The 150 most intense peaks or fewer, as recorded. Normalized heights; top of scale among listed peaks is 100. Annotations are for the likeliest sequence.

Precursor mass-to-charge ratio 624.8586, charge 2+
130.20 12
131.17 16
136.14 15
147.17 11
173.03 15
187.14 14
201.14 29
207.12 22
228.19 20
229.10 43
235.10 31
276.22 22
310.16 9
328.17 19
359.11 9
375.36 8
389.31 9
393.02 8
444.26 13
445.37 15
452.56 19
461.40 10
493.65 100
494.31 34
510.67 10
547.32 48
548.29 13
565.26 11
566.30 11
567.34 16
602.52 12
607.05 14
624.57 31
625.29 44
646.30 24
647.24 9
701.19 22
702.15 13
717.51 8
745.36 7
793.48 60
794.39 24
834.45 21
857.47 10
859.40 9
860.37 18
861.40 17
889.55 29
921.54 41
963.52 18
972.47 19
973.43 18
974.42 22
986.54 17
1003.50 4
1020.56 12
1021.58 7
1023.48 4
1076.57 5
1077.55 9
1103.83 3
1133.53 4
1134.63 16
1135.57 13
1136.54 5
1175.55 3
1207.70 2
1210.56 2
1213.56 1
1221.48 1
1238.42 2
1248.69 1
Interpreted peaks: 147.17 y1 +K, 547.32 y4 +PFR, 646.30 y5 +V, 793.48 y6 +F, 921.54 y7 +Q, 461.40 y7^2+, 1020.56 y8 +V, 1133.53 y9 +I, 567.34 y9^2+, 229.10 b2 +DI, 328.17 b3 +V, 1003.50 y8-NH3, 310.16 b3-H2O, 201.14 a2, 548.29 y4 iso1, 647.24 y5 iso1, 794.39 y6 iso1, 1021.58 y8 iso1
Call: DIVQFVPFRK, secure, 99%
Modified residues: none
Formula: C60H93N15O14
Precursor error: +0.0 ppm
Explained intensity: 31%
Cleavages seen: 7 of 9
Protein's organism: Danio rerio
Measured neutral mass: 1247.703 Da

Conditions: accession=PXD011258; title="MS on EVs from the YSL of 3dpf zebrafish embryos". The sample under study is from Danio rerio. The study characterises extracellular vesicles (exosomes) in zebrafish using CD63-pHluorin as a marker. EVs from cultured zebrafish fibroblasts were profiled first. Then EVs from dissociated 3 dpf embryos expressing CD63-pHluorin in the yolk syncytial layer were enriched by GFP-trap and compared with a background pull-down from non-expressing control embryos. Conditions of this sample: material: extracellular vesicles. Digestion of the proteins employed trypsin. Instrument: LTQ Orbitrap (fragmentation by HCD). MS2 resolution: low (0.5 m/z tolerance).